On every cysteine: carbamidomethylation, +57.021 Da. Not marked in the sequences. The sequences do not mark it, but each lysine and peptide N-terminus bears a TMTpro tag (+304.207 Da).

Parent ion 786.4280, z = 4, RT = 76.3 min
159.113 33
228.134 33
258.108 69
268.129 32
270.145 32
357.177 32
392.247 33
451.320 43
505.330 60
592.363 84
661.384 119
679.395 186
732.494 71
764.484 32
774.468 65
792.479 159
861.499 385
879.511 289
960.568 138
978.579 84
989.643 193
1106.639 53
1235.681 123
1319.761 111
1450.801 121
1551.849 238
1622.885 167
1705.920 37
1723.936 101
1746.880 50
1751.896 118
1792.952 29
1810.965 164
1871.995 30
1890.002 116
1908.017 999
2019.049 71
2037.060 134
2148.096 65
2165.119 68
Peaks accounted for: 451.320 [y1 +K] | 732.494 [y4 +PLA] | 989.643 [y6 +TR] | 1319.761 [y9 +TND] | 1450.801 [y10 +M] | 1551.849 [y11 +T] | 1622.885 [y12 +A] | 1723.936 [y13 +T] | 1810.965 [y14 +S] | 1908.017 [y15 +P] | 2037.060 [y16 +E] | 2165.119 [y17 +Q] | 392.247 [b1 +S] | 505.330 [b2 +I] | 592.363 [b3 +S] | 679.395 [b4 +S] | 792.479 [b5 +L] | 879.511 [b6 +S] | 978.579 [b7 +V] | 1106.639 [b8 +Q] | 1235.681 [b9 +E] | 1705.920 [y13-H2O] | 1792.952 [y14-H2O] | 1890.002 [y15-H2O] | 2019.049 [y16-H2O] | 2148.096 [y17-NH3] | 661.384 [b4-H2O] | 774.468 [b5-H2O] | 861.499 [b6-H2O] | 960.568 [b7-H2O] | 764.484 [a5] | 228.134 [VQ internal] | 258.108 [QE internal] | 357.177 [VQE internal]
Match: SISSLSVQEPSTATMTNDTRPLAK (confidence 0.99)
Mods: only the fixed ones
Chemical formula: C121[13C]14H230N32[15N]4O46S
Calculated mass: 3141.6837 Da
Precursor mass error: -0.2 ppm
Share of listed intensity explained: 94%
Protein: Similar to human chromosome 1 open reading frame 198 (C19h1orf198, D3ZY47)
Location: 135-158
Protein's organism: Rattus norvegicus
Measured neutral mass: 3141.683 Da

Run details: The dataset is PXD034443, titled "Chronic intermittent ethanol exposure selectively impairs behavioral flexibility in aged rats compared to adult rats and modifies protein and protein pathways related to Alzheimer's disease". Organism: Rattus norvegicus. Conditions of this sample: material: hippocampus; time: young adult (8 weeks old at start); tmt mix: ethanol gavage and water gavage rats; fraction: 5. The sample was digested using trypsin. Data acquired on Q Exactive HF.